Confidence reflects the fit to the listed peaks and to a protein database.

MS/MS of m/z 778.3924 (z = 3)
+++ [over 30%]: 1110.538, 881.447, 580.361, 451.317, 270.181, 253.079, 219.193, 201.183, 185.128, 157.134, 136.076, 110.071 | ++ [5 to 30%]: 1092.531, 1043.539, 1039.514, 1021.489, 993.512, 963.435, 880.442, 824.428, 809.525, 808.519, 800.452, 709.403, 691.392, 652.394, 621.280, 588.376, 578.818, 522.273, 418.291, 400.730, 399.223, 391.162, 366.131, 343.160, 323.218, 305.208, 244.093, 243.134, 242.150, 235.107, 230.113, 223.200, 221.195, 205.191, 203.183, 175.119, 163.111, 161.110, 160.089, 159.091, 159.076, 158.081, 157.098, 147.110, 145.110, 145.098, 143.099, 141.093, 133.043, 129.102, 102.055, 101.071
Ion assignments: y(1) (451.317) | y(2) (580.361) | y(3) (709.403) | y(4) (824.428) | y(5) (881.447) | y(7) (1039.514) | y(8) (1110.538) | b(2) (185.128) | b(6) (621.280) | b(9) (963.435) | y(3)-H2O (691.392) | y(8)-H2O (1092.531) | a(2) (157.134) | internal AAS (230.113) | internal IAG (242.150) | internal DVQ (343.160) | internal SYD (366.131) | internal QDF (391.162) | imm Q (101.071) | imm E (102.055) | imm Y (136.076)
Top candidate: IAASYDVQDFIAGTGDEEK(+304.21), 99%
Modifications: an iTRAQ 8-plex tag on K19 | Elemental formula: C95[13C]7H157N24[15N]O37 | Matched intensity: 38% | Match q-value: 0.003 | Order not fixed by the main ion series: I1-A2, A3-D6, V7-D9, F10-I11, G13-T14

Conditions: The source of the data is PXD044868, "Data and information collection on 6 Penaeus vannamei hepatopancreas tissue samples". organism=Penaeus vannamei. Shrimp (Penaeus vannamei) were injected with dsRNA against interferon regulatory factor (PvIRF) or control EGFP dsRNA, then infected with white spot syndrome virus 12 h later. Hepatopancreas was collected 12 h after infection, pooled into three subgroups per group, and profiled by iTRAQ quantitative proteomics. Recorded for this sample: material: hepatopancreas; treatment: white spot syndrome virus infection; time: 12 h post infection. Peptides were generated by digestion with trypsin. Source instrument: Q Exactive HF.